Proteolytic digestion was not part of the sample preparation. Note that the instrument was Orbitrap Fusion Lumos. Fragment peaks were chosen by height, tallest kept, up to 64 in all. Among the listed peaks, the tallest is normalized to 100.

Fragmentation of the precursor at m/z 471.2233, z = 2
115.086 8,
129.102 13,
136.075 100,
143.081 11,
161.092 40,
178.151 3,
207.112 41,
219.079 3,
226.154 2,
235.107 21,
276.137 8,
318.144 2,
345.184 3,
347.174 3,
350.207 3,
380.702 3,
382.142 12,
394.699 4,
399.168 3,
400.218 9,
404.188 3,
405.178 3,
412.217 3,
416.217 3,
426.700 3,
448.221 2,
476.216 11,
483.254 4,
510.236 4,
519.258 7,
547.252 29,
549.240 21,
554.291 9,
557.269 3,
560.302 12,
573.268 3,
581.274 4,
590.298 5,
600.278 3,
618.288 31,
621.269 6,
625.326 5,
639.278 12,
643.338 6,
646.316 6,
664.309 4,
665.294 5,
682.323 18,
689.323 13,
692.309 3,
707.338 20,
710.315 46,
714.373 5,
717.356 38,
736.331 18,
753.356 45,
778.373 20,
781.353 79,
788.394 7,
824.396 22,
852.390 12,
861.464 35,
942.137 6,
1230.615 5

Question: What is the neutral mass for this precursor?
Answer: By the relation M = (m/z − 1.00728) × 2, M is 940.432 Da.

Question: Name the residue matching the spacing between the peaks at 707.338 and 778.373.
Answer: Gap: 71.035 | Match: alanine (A) | Residue mass: 71.037

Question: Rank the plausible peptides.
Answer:
1. YAM[+15.9949]KEAAAA (secure)

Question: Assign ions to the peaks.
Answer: y2+ = 161.092, y6+ = 560.302, y7+ = 707.338, y8+ = 778.373, b2+ = 235.107, b3+ = 382.142, b4+ = 510.236, b5+ = 639.278, b6+ = 710.315, b7+ = 781.353, b8+ = 852.390, b8++ = 426.700, y2-H2O+ = 143.081, y7-CH4SO+ = 643.338, y7-H2O+ = 689.323, y8-CH4SO+ = 714.373, b3-CH4SO+ = 318.144, b5-H2O+ = 621.269, b6-CH4SO+ = 646.316, b6-H2O+ = 692.309, b7-CH4SO+ = 717.356, b8-CH4SO+ = 788.394, a2+ = 207.112, a6+ = 682.323, a7+ = 753.356, a8+ = 824.396, int. AM[+15.9949] = 219.079, int. M[+15.9949]K = 276.137, int. AM[+15.9949]K = 347.174, int. KEAA = 400.218, int. M[+15.9949]KE = 405.178, int. AM[+15.9949]KE = 476.216, Imm-Y = 136.075

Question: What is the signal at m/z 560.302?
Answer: Identity of m/z 560.302: y6+ - the last 6 residues (KEAAAA), charge 1+.

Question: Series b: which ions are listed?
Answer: b2, b3, b4, b5, b6, b7 and b8.

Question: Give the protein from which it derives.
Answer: NAD(P)H dehydrogenase [quinone] 1 (NQO1, P15559, Homo sapiens), residues 20 to 28.

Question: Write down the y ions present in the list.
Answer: y2, y6, y7 and y8.